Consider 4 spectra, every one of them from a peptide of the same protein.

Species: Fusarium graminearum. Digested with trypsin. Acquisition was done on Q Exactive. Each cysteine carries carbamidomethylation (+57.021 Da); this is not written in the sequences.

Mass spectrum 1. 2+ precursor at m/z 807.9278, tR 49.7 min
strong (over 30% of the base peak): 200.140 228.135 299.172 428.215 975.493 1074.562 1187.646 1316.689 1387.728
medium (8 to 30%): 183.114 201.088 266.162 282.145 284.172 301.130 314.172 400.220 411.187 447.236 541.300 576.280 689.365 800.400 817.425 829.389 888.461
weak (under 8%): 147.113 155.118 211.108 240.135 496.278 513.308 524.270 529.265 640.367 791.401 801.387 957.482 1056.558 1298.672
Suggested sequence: NLAELVSAQIEYHK - firm, 99%
Identified fragments: y1 = 147.113, a2 = 200.140, internal AE = 201.088, b2-NH3 = 211.108, b2 = 228.135, y2-H2O = 266.162, b3-NH3 = 282.145, y2 = 284.172, b3 = 299.172, internal YH = 301.130, internal LAE = 314.172, a4 = 400.220, b4-NH3 = 411.187, b4 = 428.215, y3 = 447.236, a5 = 513.308, b5-NH3 = 524.270, b5 = 541.300, y4 = 576.280, b6 = 640.367, y5 = 689.365, y6-NH3 = 800.400, y6 = 817.425, y7 = 888.461, y8-H2O = 957.482, y8 = 975.493, y9-H2O = 1056.558, y9 = 1074.562, y10 = 1187.646, y11-H2O = 1298.672, y11 = 1316.689, y12 = 1387.728

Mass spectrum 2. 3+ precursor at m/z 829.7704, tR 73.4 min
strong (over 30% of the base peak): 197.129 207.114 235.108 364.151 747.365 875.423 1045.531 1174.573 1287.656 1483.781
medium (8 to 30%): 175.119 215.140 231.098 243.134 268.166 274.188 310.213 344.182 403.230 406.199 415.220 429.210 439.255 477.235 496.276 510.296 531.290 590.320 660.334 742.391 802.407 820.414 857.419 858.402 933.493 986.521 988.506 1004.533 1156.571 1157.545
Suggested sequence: AYEILTELAPVIEGLQSEQEVR - firm, 99%
Identified fragments: y1 = 175.119, internal PV = 197.129, a2 = 207.114, internal LT = 215.140, internal TE = 231.098, b2 = 235.108, internal EI = 243.134, internal APV = 268.166, y2 = 274.188, internal PVI = 310.213, internal LTE = 344.182, b3 = 364.151, y3 = 403.230, internal YEI = 406.199, internal TELA = 415.220, y7-H2O++ = 429.210, internal PVIE = 439.255, b4 = 477.235, internal PVIEG = 496.276, y4 = 531.290, b5 = 590.320, y5 = 660.334, y13++ = 742.391, y6 = 747.365, b7-H2O = 802.407, b7 = 820.414, y7-H2O = 857.419, y7-NH3 = 858.402, y7 = 875.423, b8 = 933.493, b9-H2O = 986.521, y8 = 988.506, b9 = 1004.533, y9 = 1045.531, y10-H2O = 1156.571, y10-NH3 = 1157.545, y10 = 1174.573, y11 = 1287.656, y13 = 1483.781

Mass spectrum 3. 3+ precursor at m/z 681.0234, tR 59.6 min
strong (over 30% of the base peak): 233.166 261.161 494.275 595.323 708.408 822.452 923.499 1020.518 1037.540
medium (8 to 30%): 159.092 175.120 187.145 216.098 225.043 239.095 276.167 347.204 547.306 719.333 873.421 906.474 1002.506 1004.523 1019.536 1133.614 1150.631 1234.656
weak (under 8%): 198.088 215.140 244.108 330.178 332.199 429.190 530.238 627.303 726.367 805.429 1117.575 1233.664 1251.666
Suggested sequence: FLAGWNTTLNTNLTFATR - firm, 99%
Identified fragments: imm. W = 159.092, y1 = 175.120, internal TL-CO = 187.145, internal NT-H2O = 198.088, internal TL = 215.140, internal NT = 216.098, a2 = 233.166, internal GW = 244.108, b2 = 261.161, y2 = 276.167, y3-NH3 = 330.178, b3 = 332.199, y3 = 347.204, internal AGWN = 429.190, y4 = 494.275, y5 = 595.323, y6 = 708.408, y7-NH3 = 805.429, y7 = 822.452, b8-H2O = 873.421, y8-NH3 = 906.474, y8 = 923.499, b9 = 1004.523, y9-H2O = 1019.536, y9-NH3 = 1020.518, y9 = 1037.540, y10 = 1150.631, y11-H2O = 1233.664, y11-NH3 = 1234.656, y11 = 1251.666

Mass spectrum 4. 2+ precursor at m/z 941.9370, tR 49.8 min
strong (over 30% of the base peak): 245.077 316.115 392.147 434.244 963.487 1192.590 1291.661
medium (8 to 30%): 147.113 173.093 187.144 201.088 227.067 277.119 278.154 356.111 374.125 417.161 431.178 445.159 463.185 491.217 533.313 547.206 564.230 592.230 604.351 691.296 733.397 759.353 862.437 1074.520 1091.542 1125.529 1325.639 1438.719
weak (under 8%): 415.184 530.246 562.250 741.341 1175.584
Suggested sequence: AEDEFVTQTEEAVGVMK - firm, 99%
Identified fragments: y1 = 147.113, a2 = 173.093, b2 = 201.088, internal ED-H2O = 227.067, internal ED = 245.077, internal EF = 277.119, y2 = 278.154, b3 = 316.115, internal DEF = 392.147, a4 = 417.161, internal TEEA = 431.178, y4 = 434.244, b4 = 445.159, internal DEFV = 491.217, y5 = 533.313, a5 = 564.230, b5 = 592.230, y6 = 604.351, b6 = 691.296, y7 = 733.397, y8 = 862.437, y9 = 963.487, y10-NH3 = 1074.520, y10 = 1091.542, y11 = 1192.590, y12 = 1291.661, y13 = 1438.719

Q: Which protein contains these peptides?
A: BAR domain-containing protein (FUG_LOCUS511941, A0A679NUG2, Gibberella zeae).

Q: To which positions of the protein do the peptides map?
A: FLAGWNTTLNTNLTFATR (187-204), AEDEFVTQTEEAVGVMK (255-271), NLAELVSAQIEYHK (282-295), AYEILTELAPVIEGLQSEQEVR (297-318).

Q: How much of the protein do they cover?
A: Residue count: 71 covered of 323 total (22%).